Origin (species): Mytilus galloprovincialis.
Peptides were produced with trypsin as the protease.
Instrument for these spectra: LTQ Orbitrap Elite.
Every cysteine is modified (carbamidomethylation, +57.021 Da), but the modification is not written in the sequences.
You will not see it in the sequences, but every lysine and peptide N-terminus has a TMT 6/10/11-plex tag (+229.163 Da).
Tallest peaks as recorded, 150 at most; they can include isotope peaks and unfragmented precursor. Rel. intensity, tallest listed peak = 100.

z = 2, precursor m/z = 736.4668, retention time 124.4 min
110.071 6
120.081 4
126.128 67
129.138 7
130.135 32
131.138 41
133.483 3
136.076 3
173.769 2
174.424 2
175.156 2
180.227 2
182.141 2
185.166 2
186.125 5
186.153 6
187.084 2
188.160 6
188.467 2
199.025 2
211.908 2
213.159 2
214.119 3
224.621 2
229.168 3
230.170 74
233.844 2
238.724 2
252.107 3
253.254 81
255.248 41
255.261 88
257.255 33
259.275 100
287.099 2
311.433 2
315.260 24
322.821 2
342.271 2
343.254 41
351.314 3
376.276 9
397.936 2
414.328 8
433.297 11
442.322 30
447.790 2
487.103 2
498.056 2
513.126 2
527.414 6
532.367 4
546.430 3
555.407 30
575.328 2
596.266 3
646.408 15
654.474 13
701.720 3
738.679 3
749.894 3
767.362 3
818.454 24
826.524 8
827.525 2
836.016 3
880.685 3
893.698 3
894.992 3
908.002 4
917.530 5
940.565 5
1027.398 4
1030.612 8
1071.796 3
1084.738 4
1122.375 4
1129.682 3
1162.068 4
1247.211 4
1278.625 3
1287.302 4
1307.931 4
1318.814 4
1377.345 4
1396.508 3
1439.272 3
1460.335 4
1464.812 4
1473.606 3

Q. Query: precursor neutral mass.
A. First m/z − 1.00728, then × 2: 1470.919 Da.

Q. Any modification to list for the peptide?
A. None to report.

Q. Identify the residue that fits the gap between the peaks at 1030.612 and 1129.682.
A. Subtraction gives 99.070, which matches the residue mass of valine (V) (99.068).

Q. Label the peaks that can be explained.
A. reporter at 126.128, reporter at 129.138, reporter at 130.135, reporter at 131.138, GGV internal at 214.119, tag ion at 230.170, GDGG internal at 287.099, a1 at 315.260, b1 at 343.254, y1 at 376.276, a2 at 414.328, y2 at 433.297, b2 at 442.322, a3 at 527.414, y3 at 532.367, b3 at 555.407, y5 at 646.408, b4 at 654.474, y7 at 818.454, b6 at 826.524, b6 13C at 827.525, y8 at 917.530, b8 at 940.565, y9 at 1030.612, y10 at 1129.682

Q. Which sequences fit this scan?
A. LVLVGDGGVGK
Probability correct: 99%

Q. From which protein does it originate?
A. GTP-binding nuclear protein (MGAL_10B061230, A0A140H125), residues 11 to 21.

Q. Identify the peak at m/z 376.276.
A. The ion y1 gives the peak at m/z 376.276; it corresponds to the last residue (K), charge 1+.